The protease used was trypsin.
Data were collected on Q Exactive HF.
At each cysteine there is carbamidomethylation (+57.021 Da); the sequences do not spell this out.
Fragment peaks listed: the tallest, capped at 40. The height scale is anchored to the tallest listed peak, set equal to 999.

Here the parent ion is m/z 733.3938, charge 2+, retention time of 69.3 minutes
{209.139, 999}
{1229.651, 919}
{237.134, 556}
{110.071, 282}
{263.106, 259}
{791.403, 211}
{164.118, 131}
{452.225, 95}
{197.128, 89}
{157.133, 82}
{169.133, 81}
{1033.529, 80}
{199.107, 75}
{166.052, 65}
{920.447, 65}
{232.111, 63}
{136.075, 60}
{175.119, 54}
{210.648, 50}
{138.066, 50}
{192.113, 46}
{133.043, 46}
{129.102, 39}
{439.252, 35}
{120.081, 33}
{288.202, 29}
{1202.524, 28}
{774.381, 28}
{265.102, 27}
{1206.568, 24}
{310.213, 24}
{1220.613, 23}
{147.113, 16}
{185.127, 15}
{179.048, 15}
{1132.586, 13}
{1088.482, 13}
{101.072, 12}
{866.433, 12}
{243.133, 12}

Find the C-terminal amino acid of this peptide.
That is arginine (R).

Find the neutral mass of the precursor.
Multiplying (m/z − 1.00728) by 2 gives a neutral mass of 1464.773 Da.

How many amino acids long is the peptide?
13 residues long.

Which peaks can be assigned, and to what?
209.14 -> a2 | 1229.65 -> y11 | 237.13 -> b2 | 110.07 -> H immonium | 791.40 -> y7 | 452.23 -> y4 | 197.13 -> int(VP) | 169.13 -> int(VP-CO) | 1033.53 -> y9 | 920.45 -> y8 | 136.08 -> Y immonium | 175.12 -> y1 | 439.25 -> int(PVIE) | 774.38 -> y7-NH3 | 310.21 -> int(PVI) | 243.13 -> int(IE)

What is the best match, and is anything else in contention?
{"HVPVIEPIEGGYR": 0.99}

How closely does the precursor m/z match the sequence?
Since the calculated m/z is 733.3935, the error works out to +0.4 ppm.

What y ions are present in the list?
y1, y4, y7, y8, y9 and y11.